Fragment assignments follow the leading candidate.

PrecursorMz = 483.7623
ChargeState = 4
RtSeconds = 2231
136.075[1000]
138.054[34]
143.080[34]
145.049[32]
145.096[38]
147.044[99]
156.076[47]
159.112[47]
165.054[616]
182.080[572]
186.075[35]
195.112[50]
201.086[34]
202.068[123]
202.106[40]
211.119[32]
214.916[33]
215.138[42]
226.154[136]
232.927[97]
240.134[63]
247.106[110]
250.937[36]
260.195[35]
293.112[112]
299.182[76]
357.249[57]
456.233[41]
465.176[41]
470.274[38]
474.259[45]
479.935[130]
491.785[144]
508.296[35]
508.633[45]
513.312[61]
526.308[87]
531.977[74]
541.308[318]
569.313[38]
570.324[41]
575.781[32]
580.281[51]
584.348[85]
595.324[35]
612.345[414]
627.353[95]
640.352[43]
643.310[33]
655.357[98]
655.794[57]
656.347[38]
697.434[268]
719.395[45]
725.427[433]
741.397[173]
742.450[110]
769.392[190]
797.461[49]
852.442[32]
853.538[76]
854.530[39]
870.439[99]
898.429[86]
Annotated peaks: Imm-Y (136.075), b2 (143.080), y1 (182.080), internal-EA (201.086), y2-H2O (293.112), b3 (299.182), internal-ARLE (470.274), b14 3+ (479.935), b9 2+ (491.785), a5 (513.312), b5 (541.308), a6 (584.348), b6-NH3 (595.324), b6 (612.345), a7 (697.434), b14 2+ (719.395), b7 (725.427)
First choice: AARLEALKENGGARLAEY 0.99
Modifications: none
Molecular formula: C83H138N26O27
Mass error: -1.2 ppm
Share of listed intensity explained: 52%
Bonds covered: 8 of 17
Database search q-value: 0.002
Neutral mass: 1931.020 Da
Order not shown by the fragments: L4-E5, K8-E9, N10-R14, L15-E17

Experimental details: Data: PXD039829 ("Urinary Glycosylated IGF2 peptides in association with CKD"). The sample was sourced from Homo sapiens. Sample conditions: material: urine; method: CE-MS/MS, Orbitrap Velos, positive mode, HCD. No protease step here; the peptides were measured undigested.